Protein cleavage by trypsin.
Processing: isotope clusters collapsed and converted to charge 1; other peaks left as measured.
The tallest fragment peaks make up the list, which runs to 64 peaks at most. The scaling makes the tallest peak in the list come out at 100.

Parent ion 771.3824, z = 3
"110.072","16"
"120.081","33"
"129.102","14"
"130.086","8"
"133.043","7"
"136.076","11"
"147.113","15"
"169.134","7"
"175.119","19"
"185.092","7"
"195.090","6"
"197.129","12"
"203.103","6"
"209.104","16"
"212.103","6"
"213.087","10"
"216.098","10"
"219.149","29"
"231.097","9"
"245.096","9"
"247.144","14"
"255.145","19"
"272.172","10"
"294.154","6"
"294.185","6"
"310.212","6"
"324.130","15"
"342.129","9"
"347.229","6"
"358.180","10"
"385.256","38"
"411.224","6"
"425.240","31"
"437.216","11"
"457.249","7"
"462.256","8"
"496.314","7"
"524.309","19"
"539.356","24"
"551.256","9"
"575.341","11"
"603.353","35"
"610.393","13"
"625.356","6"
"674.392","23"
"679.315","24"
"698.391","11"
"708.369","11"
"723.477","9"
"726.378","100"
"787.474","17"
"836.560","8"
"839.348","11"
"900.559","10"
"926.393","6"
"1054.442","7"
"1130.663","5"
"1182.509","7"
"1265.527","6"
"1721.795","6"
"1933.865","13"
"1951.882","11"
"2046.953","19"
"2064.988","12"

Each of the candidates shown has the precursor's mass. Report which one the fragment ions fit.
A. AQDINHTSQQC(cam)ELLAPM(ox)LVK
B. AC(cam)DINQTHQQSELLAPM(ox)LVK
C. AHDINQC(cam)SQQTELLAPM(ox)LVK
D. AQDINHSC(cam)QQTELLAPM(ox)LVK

AHDINQC(cam)SQQTELLAPM(ox)LVK, listed as C. Count the b and y ions that match: 6 for A, 5 for B, 15 for C and 10 for D.

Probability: 99%
Annotated peaks:
110.072: imm H
129.102: y1-H2O
130.086: y1-NH3
133.043: imm C(cam)
147.113: y1
209.104: b2
324.130: b3
358.180: PM(ox)L internal
437.216: b4
457.249: PM(ox)LV internal
539.356: y5-CH4SO
551.256: b5
603.353: y5
610.393: y6-CH4SO
674.392: y6
679.315: b6
723.477: y7-CH4SO
787.474: y7
836.560: y8-CH4SO
839.348: b7
900.559: y8
926.393: b8
1054.442: b9
1130.663: y10
1182.509: b10
1265.527: b11-H2O